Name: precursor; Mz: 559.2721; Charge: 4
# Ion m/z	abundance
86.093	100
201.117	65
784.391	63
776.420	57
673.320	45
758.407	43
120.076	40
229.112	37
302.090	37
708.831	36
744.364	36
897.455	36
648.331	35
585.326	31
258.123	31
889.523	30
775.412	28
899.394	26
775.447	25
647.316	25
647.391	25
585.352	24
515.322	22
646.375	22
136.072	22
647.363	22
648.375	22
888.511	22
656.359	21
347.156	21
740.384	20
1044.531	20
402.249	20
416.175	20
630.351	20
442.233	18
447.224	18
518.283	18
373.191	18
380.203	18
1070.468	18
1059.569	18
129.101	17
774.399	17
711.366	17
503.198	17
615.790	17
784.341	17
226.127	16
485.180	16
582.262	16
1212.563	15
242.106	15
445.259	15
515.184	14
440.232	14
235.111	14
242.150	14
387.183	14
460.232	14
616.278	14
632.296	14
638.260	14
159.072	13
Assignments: 129.101 (y1-H2O+); 347.156 (b4+); 387.183 (y3-H2O+); 440.232 (y7-H2O++); 442.233 (b5-H2O+); 447.224 (internal GEFL); 460.232 (b5+); 518.283 (y4+); 647.316 (y5+); 673.320 (y11++); 708.831 (y12++); 744.364 (y13++); 784.391 (y6+); 897.455 (y7+); 1044.531 (y8+)
First choice: SSTAISSIAADGEFLHELEEK
Reliability: 99%
Mods: none; Molecular formula: C96H152N24O37; Explained intensity: 25%; Bond coverage: 10 of 20; Protein match: Nuclear pore complex protein Nup155 (NUP155, O75694); Location: 1127-1147; Taxon: Homo sapiens; Precursor neutral mass: 2233.059 Da

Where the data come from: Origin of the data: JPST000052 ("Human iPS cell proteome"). The sample was sourced from Homo sapiens. Recorded for this sample: strain: 201B7 (induced pluripotent stem cell line); material: cells. Proteins were proteolysed with trypsin. Acquisition instrument: TripleTOF 5600.